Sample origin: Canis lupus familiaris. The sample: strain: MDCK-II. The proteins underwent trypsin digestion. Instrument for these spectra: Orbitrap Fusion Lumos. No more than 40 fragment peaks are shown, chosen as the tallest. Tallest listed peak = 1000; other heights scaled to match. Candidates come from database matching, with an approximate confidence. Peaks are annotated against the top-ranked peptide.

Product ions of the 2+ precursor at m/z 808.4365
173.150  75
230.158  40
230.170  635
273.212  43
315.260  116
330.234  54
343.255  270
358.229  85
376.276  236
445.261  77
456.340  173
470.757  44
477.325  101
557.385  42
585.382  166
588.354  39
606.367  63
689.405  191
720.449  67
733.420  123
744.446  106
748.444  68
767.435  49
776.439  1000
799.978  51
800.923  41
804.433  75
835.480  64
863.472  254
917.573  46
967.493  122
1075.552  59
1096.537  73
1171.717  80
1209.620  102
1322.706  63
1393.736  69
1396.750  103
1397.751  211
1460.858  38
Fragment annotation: y(1) 376.276, y(2) 477.325, y(3) 606.367, b(1) 343.255, b(2) 456.340, b(3) 585.382, b(4) 748.444, b(5) 863.472, y(3)-H2O 588.354, y(4)-CH4SO 689.405, y(5)-CH4SO 804.433, y(6)-CH4SO 967.493, y(7)-CH4SO 1096.537, y(8)-CH4SO 1209.620, b(7)-CH4SO 1075.552, a(1) 315.260, a(3) 557.385, a(4) 720.449, a(5) 835.480, parent-CH4SO++ 776.439, whole tag 230.170
Best hit: (tmt)-LLEYDM(ox)ETK(tmt), 0.99
Modifications: a TMT 6/10/11-plex tag on the N-terminus, oxidation on M6 and a TMT 6/10/11-plex tag on K9
Chemical formula: C66[13C]8H120N12[15N]2O23S
Calculated mass: 1614.8581 Da
Mass error: +0.2 ppm
Explained intensity: 74%